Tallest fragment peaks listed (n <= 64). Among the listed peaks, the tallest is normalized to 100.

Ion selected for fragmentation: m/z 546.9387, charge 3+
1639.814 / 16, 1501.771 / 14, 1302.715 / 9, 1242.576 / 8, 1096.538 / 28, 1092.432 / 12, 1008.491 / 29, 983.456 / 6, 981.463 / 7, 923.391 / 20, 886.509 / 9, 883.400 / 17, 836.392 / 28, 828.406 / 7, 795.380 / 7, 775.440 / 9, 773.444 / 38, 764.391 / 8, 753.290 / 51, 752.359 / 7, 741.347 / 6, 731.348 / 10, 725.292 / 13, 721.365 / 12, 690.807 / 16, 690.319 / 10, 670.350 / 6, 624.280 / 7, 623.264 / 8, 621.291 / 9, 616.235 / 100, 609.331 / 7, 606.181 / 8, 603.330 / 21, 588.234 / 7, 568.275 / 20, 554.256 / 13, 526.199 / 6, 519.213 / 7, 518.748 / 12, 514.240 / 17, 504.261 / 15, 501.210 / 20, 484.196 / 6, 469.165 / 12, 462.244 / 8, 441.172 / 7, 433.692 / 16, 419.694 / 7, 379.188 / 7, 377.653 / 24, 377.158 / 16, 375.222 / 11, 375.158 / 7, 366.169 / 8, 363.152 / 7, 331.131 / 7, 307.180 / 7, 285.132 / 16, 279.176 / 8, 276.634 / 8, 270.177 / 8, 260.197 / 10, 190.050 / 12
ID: HFSEDHLGIVEDIK
Estimated probability: 99%
Modifications: none; Monoisotopic mass: 1637.8049 Da; Backbone bonds with an ion: 11 of 13; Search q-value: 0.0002; Protein match: Actin-like protein 7A (Actl7a, Q9QY84); Organism: Mus musculus; Stretches of unproven order: S3-E4, I13-K14
Fragment annotation: 260.197 -> y2, 285.132 -> b2, 375.222 -> y3, 377.158 -> b6++, 433.692 -> b7++, 469.165 -> int(SEDH), 501.210 -> b4, 504.261 -> y4, 518.748 -> b9++, 568.275 -> b10++, 603.330 -> y5, 616.235 -> b5, 690.319 -> b12++, 753.290 -> b6, 773.444 -> y7, 886.509 -> y8, 923.391 -> b8, 1501.771 -> y13

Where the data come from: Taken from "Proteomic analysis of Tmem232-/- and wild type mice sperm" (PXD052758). The material is from Mus musculus. Experimental condition: material: sperm from caudal epididymis; time: 8 weeks old; multiplexed genotypes: Tmem232 knockout and wild type. Enzyme: trypsin. Instrument | timsTOF Pro. The peak lists were processed by MaxQuant, which moves fragments of known charge to their 1+ m/z.